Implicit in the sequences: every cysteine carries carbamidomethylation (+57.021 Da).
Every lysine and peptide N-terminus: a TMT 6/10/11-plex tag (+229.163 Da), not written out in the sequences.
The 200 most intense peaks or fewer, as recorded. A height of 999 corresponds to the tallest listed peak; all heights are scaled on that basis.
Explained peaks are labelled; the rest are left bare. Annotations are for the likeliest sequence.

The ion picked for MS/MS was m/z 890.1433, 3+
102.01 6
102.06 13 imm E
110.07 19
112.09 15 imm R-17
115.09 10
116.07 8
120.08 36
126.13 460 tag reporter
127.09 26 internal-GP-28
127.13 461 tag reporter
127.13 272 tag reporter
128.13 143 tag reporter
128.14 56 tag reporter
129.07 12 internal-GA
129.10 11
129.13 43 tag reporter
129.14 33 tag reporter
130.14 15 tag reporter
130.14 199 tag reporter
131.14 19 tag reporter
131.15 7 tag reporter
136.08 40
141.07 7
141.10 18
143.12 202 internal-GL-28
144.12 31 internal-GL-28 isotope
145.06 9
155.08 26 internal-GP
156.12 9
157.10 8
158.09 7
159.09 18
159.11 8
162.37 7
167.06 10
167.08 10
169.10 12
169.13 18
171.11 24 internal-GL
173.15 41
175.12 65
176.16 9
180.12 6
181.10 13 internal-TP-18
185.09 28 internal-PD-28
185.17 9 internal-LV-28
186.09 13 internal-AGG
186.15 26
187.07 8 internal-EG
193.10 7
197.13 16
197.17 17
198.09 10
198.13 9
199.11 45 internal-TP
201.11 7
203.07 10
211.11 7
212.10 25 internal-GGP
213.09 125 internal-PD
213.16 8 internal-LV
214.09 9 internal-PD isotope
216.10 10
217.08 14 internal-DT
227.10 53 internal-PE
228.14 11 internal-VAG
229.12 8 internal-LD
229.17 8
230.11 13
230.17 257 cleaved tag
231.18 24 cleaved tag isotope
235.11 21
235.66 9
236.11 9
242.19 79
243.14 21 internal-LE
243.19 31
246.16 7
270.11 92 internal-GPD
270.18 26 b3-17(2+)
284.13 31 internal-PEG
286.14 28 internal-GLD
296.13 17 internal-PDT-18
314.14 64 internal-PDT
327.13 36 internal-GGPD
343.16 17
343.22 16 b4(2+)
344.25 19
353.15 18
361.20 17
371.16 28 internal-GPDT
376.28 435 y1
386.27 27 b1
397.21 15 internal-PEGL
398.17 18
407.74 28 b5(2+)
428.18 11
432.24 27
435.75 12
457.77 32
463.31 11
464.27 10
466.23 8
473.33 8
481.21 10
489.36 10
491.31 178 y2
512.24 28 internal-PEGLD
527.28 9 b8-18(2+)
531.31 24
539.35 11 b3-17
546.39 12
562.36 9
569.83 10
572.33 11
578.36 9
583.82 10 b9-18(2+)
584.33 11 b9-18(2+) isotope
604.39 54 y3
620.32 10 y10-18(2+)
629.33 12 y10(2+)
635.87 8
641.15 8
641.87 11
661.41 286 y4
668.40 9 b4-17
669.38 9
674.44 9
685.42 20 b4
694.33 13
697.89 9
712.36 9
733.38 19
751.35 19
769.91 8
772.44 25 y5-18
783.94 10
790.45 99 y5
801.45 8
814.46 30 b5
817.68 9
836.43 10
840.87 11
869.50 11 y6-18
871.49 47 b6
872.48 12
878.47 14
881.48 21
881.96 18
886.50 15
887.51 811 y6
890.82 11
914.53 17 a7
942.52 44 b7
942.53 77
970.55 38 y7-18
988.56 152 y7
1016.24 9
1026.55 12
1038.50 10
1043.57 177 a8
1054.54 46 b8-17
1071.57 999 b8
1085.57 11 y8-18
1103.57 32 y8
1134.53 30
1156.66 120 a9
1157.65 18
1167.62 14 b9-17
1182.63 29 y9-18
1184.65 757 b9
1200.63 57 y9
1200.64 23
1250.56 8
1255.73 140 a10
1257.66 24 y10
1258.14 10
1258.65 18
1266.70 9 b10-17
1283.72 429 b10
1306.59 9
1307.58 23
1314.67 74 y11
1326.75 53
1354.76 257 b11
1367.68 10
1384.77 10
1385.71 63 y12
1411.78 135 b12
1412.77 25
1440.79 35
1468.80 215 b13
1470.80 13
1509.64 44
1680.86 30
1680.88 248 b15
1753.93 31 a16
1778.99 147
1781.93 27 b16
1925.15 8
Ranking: {"RGLEEGAELVAGGPDTPEGLDK": "99%"}
Modified residues: only the fixed ones; Precursor error: -1.5 ppm; Share of listed intensity explained: 83%; Bond coverage: 19 of 21; Taxon: Cupriavidus necator; Measured neutral mass: 2667.408 Da

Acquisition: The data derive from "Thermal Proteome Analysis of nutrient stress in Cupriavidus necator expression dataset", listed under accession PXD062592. Sampled organism(s): Cupriavidus necator H16. Sample details: strain: H16; material: cells. The sample was digested using trypsin. Data were collected on Q Exactive. Multiply charged fragments may be listed at their singly charged m/z, since the data were charge-deconvoluted.